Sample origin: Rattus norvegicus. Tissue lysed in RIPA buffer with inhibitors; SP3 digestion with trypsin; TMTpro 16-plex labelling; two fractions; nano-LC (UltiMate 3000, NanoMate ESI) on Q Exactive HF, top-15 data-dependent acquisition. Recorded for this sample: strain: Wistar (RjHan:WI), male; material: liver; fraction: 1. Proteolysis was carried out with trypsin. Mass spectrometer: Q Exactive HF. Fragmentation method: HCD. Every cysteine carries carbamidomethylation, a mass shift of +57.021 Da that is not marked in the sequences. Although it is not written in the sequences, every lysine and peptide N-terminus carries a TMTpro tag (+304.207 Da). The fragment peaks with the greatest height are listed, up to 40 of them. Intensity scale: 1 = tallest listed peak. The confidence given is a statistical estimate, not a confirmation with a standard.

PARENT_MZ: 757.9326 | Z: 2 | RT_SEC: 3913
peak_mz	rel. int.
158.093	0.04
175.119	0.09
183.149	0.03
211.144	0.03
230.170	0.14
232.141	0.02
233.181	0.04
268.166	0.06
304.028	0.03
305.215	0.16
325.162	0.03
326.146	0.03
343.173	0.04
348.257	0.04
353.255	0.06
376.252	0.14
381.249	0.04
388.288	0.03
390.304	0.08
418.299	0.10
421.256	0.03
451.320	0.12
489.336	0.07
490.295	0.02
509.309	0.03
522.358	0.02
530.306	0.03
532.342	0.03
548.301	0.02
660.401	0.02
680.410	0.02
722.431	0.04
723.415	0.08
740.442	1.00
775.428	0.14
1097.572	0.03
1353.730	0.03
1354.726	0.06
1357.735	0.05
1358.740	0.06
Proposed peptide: INQDPLGIQGR
P(correct): 99%
Mods: only the fixed ones
Molecular formula: C59[13C]7H112N18[15N]2O20
Calculated monoisotopic mass: 1513.8537 Da
Explained intensity: 65%
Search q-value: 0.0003
Precursor neutral mass: 1513.851 Da
Peak labels: 175.12: y1 | 232.14: y2 | 530.31: y5 | 740.44: y7 | 1097.57: y10 | 418.30: b1 | 532.34: b2 | 660.40: b3 | 775.43: b4 | 158.09: y1-NH3 | 343.17: y3-NH3 | 723.42: y7-NH3 | 390.30: a1 | 183.15: int. PL-CO | 211.14: int. PL | 268.17: int. PLG | 381.25: int. PLGI | 509.31: int. PLGIQ | 305.22: cleaved tag